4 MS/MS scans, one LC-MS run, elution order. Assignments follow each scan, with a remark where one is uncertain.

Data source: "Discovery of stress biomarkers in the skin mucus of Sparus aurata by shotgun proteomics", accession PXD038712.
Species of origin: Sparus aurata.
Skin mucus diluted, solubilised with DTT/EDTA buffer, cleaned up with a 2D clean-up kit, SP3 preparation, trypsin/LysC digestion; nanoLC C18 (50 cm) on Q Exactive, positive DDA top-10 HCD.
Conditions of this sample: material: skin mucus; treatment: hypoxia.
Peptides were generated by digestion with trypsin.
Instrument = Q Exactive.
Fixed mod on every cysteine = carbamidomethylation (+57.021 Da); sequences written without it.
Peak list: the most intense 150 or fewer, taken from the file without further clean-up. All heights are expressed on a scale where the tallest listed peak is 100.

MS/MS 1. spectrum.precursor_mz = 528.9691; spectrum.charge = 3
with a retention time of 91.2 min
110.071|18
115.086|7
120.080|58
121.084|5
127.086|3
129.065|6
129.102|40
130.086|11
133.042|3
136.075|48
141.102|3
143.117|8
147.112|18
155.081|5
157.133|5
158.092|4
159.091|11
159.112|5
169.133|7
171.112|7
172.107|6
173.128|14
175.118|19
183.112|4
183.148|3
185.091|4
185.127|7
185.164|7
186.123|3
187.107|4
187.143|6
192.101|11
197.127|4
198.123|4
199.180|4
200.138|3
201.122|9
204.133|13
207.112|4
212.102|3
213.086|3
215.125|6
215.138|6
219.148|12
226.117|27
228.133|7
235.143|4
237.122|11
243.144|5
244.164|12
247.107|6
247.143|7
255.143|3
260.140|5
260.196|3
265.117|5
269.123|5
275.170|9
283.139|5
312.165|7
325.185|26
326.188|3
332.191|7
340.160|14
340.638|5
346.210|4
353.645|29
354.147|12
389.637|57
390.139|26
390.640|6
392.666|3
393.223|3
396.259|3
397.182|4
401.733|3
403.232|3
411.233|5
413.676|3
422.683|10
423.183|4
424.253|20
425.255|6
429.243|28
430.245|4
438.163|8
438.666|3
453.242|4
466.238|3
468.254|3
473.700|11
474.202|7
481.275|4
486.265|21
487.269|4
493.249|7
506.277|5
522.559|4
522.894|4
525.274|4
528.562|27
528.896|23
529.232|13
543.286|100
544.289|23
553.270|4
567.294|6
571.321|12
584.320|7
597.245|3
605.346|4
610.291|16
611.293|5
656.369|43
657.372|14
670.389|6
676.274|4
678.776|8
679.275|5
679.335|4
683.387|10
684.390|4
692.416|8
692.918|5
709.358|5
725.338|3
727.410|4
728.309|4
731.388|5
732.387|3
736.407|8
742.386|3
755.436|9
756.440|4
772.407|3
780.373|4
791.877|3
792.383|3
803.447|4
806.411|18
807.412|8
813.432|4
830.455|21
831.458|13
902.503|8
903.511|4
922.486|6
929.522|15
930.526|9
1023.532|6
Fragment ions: none
Rank 1: no reliable match
Neutral mass: 1583.885 Da

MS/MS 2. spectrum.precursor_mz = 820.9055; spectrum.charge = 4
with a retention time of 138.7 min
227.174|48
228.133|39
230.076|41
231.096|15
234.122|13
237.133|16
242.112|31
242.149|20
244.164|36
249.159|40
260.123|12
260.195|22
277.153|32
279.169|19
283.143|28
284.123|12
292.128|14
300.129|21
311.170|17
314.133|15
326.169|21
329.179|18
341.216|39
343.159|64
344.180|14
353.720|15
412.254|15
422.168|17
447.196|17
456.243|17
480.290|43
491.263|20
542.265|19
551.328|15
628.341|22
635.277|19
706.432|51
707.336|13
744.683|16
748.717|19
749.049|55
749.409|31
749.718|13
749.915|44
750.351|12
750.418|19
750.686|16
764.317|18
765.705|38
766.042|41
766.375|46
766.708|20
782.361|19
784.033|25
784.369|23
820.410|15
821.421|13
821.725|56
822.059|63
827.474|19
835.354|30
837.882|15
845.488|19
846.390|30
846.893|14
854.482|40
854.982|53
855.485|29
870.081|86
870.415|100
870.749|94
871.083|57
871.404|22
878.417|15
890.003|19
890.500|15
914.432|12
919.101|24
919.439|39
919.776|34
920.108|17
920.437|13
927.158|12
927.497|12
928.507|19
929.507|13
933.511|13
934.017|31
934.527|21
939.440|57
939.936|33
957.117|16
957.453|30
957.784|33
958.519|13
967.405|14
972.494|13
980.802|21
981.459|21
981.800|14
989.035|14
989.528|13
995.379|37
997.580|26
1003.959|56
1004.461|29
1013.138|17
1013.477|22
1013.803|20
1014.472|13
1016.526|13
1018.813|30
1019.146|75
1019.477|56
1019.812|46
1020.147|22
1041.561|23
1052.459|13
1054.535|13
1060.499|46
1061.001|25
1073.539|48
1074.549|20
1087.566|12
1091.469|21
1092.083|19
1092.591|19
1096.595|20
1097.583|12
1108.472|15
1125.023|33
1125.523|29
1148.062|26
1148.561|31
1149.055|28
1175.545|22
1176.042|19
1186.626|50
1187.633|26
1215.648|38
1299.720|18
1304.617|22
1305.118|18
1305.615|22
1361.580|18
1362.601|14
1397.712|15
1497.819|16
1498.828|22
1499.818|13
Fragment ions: none
Rank 1: unknown
Neutral mass: 3279.593 Da

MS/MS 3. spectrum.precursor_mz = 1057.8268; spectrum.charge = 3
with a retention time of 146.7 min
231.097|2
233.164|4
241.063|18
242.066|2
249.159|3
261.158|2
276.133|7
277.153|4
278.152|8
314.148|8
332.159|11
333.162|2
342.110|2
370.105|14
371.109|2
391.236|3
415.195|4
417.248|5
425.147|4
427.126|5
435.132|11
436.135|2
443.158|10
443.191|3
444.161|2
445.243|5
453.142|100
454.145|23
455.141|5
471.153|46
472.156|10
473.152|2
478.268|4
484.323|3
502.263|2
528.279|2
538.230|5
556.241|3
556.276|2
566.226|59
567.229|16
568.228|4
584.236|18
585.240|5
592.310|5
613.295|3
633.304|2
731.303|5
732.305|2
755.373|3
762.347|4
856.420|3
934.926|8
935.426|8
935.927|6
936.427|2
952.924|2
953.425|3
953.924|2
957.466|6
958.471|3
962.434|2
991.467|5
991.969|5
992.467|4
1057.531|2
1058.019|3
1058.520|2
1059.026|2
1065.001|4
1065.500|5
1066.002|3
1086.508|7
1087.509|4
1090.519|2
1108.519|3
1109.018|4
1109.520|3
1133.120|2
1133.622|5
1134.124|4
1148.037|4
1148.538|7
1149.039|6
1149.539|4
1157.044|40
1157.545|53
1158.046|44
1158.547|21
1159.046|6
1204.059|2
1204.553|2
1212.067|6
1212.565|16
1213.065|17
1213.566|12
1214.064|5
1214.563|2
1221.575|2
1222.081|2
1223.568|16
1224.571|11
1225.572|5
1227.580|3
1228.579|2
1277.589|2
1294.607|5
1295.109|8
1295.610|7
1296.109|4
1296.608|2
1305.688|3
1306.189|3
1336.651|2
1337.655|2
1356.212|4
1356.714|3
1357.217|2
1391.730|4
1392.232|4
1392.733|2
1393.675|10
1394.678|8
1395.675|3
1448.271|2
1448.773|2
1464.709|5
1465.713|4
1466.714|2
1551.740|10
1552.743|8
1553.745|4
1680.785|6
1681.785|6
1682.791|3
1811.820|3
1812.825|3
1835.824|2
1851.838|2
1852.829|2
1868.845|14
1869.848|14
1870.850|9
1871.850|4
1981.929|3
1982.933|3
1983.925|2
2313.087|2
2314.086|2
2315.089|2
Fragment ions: none
Rank 1: no reliable match
Neutral mass: 3170.459 Da

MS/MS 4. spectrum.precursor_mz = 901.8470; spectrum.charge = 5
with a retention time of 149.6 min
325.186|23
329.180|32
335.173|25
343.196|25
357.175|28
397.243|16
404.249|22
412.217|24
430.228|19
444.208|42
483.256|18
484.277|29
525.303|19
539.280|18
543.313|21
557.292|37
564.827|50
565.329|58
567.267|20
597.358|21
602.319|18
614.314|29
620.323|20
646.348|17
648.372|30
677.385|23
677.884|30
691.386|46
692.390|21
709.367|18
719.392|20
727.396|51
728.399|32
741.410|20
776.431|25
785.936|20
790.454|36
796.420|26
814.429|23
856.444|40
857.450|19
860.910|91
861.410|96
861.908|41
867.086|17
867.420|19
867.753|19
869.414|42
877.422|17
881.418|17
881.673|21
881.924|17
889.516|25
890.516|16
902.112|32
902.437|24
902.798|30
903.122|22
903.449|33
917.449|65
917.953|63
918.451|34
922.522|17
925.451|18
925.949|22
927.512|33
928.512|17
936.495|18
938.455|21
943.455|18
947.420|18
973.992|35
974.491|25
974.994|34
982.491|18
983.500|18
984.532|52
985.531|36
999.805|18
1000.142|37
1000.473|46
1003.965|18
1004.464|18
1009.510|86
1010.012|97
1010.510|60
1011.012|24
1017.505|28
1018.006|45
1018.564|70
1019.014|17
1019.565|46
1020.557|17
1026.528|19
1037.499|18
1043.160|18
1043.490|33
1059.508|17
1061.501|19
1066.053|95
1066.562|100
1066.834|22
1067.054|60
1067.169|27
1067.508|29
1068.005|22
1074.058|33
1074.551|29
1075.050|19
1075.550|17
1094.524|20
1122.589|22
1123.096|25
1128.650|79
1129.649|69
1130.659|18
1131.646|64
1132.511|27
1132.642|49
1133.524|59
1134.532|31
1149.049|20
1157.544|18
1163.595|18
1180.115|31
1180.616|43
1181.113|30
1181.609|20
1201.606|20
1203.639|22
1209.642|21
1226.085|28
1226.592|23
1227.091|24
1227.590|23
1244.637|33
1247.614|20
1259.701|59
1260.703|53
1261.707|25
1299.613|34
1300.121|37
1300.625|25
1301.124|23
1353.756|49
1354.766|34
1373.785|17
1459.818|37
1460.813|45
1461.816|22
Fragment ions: none
Rank 1: unidentified
Neutral mass: 4504.199 Da